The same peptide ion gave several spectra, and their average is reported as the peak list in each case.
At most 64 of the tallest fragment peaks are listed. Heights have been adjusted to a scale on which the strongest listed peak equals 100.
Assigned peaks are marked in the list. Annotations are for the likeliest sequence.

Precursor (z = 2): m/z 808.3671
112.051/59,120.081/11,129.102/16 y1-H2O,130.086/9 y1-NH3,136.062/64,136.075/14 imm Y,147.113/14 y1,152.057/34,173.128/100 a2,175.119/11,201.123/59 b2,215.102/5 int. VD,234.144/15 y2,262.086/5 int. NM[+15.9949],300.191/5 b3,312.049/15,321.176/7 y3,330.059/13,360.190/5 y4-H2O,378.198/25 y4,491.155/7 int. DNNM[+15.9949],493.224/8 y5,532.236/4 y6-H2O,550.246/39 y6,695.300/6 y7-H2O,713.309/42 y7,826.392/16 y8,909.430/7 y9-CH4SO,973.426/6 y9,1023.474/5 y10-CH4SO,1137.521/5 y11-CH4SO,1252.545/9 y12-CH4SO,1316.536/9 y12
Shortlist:
  SLVDNNM[+15.9949]IYGDGSSK [confident]
Chemical formula: C66H106N18O27S; Calculated mass: 1614.7196 Da; Intensity explained: 68%; Cleavages seen: 11 of 14; Protein: Putative lipoprotein AcfD homolog (yghJ, P0CK95); Position in protein: 1002-1016; Organism: Escherichia coli

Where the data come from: Species of origin: Escherichia coli. Fragmentation by HCD.